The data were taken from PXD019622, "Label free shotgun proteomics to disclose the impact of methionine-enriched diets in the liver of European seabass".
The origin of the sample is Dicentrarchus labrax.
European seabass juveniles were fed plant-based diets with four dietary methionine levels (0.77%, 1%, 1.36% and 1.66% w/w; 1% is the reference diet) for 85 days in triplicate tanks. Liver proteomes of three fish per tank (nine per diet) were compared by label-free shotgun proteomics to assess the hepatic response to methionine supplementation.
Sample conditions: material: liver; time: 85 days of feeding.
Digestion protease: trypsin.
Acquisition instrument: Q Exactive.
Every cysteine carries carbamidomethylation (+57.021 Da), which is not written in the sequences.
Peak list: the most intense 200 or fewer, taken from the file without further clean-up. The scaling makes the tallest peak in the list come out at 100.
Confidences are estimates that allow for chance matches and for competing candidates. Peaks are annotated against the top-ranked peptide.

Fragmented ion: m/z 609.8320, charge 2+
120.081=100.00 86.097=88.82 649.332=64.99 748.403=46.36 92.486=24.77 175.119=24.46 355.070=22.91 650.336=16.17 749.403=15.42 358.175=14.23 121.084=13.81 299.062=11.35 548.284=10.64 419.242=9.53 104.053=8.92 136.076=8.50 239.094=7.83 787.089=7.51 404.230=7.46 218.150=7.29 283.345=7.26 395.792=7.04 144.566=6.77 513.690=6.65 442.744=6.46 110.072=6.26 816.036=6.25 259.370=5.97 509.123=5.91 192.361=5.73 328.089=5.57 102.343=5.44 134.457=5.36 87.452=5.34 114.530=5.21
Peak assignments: y1 at 175.119; y3 at 419.242; y4 at 548.284; y5 at 649.332; y6 at 748.403; b3 at 358.175; imm(L/I) at 86.097; imm(M) at 104.053; imm(F) at 120.081; imm(F) isotope at 121.084; y5 isotope at 650.336; y6 isotope at 749.403
Proposed sequence: [Gln->pyro-Glu]-QVFLVTELMR
Match probability: 99%
Modified residues: cyclisation to pyroglutamate on the N-terminus; Chemical formula: C56H91N13O15S; Theoretical neutral mass: 1217.6478 Da; Precursor error: +1.3 ppm; Explained intensity: 69%; Bonds covered: 6 of 9; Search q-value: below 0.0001; From protein: Ribosomal protein S6 kinase (rps6ka1, A0A8C4DDN2); Organism: Dicentrarchus labrax; Order not fixed by the main ion series: Q1-F3, L8-M9